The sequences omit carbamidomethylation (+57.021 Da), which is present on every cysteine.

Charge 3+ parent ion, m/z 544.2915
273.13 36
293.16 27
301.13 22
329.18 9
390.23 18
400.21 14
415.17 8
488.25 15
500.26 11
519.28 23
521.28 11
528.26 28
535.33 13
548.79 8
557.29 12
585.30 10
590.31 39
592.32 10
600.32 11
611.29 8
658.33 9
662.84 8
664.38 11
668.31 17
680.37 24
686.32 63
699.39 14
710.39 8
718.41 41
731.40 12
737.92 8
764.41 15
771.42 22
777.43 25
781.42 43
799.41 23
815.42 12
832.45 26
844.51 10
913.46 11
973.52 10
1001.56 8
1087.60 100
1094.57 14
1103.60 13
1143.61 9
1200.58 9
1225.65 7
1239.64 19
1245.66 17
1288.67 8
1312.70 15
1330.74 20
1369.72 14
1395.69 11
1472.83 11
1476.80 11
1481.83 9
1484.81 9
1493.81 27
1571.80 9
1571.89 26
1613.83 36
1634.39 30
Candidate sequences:
- HYGGLTGLNKAETAAK (confidence 0.99)
Modifications: none
Bond coverage: 10 of 15
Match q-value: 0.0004
Assigned peaks:
273.13 36 a(2)+
293.16 27 unassigned
301.13 22 b(2)+
329.18 9 internal KAE
390.23 18 y(4)+
400.21 14 b(8)++
415.17 8 b(4)+
488.25 15 unassigned
500.26 11 a(5)+
519.28 23 y(5)+
521.28 11 b(10)++
528.26 28 b(5)+
535.33 13 unassigned
548.79 8 unassigned
557.29 12 unassigned
585.30 10 unassigned
590.31 39 y(6)+
592.32 10 unassigned
600.32 11 unassigned
611.29 8 b(6)-H2O+
658.33 9 a(7)+
662.84 8 b(13)-H2O++
664.38 11 unassigned
668.31 17 b(7)-H2O+
680.37 24 unassigned
686.32 63 b(7)+
699.39 14 unassigned
710.39 8 unassigned
718.41 41 y(7)+
731.40 12 unassigned
737.92 8 unassigned
764.41 15 unassigned
771.42 22 a(8)+
777.43 25 unassigned
781.42 43 unassigned
799.41 23 b(8)+
815.42 12 y(8)-NH3+
832.45 26 y(8)+
844.51 10 unassigned
913.46 11 b(9)+
973.52 10 unassigned
1001.56 8 unassigned
1087.60 100 unassigned
1094.57 14 b(11)-H2O+
1103.60 13 y(11)+
1143.61 9 unassigned
1200.58 9 unassigned
1225.65 7 unassigned
1239.64 19 unassigned
1245.66 17 unassigned
1288.67 8 unassigned
1312.70 15 y(14)-H2O+
1330.74 20 y(14)+
1369.72 14 unassigned
1395.69 11 b(14)-H2O+
1472.83 11 unassigned
1476.80 11 unassigned
1481.83 9 unassigned
1484.81 9 unassigned
1493.81 27 y(15)+
1571.80 9 unassigned
1571.89 26 unassigned
1613.83 36 unassigned
1634.39 30 unassigned

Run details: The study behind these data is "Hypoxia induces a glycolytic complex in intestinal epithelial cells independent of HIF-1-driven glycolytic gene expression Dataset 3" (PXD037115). Taxonomy: Homo sapiens. Experimental condition: strain: Caco-2; material: cells. The digestion used trypsin. The mass spectrometer used for acquisition was Q Exactive. These are deconvoluted peaks, so an ion of higher charge, the precursor included, can appear at its 1+ m/z.